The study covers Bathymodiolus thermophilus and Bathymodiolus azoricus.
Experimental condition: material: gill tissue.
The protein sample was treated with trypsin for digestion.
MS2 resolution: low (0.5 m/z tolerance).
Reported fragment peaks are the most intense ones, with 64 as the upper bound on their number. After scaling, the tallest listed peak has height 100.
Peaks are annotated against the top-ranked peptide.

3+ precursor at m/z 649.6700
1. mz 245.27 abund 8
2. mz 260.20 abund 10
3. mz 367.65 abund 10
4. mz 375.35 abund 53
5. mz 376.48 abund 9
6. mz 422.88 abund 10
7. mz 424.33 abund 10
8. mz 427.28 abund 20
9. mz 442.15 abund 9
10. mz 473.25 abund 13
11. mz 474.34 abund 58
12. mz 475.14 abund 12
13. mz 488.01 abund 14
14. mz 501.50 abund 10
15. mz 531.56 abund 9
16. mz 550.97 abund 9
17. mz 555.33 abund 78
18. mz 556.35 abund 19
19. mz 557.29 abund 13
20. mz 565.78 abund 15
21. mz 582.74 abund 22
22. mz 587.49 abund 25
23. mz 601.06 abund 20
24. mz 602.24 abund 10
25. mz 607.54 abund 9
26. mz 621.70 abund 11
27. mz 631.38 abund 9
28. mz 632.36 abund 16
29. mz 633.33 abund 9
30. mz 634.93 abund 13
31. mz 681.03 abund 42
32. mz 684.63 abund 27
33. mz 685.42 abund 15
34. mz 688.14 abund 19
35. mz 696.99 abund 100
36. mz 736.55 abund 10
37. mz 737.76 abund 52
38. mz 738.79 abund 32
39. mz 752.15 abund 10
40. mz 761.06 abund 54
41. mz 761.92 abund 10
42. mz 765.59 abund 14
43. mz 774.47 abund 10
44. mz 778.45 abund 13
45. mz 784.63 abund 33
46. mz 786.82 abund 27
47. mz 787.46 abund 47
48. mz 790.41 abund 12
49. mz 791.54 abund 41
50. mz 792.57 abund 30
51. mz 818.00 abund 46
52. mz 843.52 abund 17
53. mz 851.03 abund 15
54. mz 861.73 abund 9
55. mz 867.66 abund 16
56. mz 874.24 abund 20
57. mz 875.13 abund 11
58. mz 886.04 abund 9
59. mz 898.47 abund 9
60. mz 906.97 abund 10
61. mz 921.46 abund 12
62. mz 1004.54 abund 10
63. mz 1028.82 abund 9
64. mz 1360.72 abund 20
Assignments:
m/z 260.20: y2 +LK
m/z 375.35: y3 +D
m/z 474.34: y4 +V
m/z 587.49: y5 +L
m/z 791.54: y7 +GF
m/z 582.74: y10²⁺ +DEE
m/z 632.36: y11²⁺ +V
m/z 696.99: y12²⁺ +E
m/z 761.06: y14²⁺ +GA
m/z 874.24: y16²⁺ +IL
m/z 427.28: b4
m/z 555.33: b6 +GA
m/z 898.47: b9 +EVD
m/z 607.54: b12²⁺ +EEG
m/z 1360.72: b13 +F
m/z 681.03: b13²⁺
m/z 737.76: b14²⁺ +L
m/z 786.82: b15²⁺ +V
m/z 774.47: y7-NH3
m/z 765.59: b8-H2O
m/z 376.48: y3 13C
m/z 556.35: b6 13C
Peptide call: AEILGAEVDEEGFLVDLK 99%
Explained intensity: 53%
Backbone bonds with an ion: 12 of 17
Neutral mass: 1945.988 Da
Residues the ladder does not order: A1-E2, G5-A6, L17-K18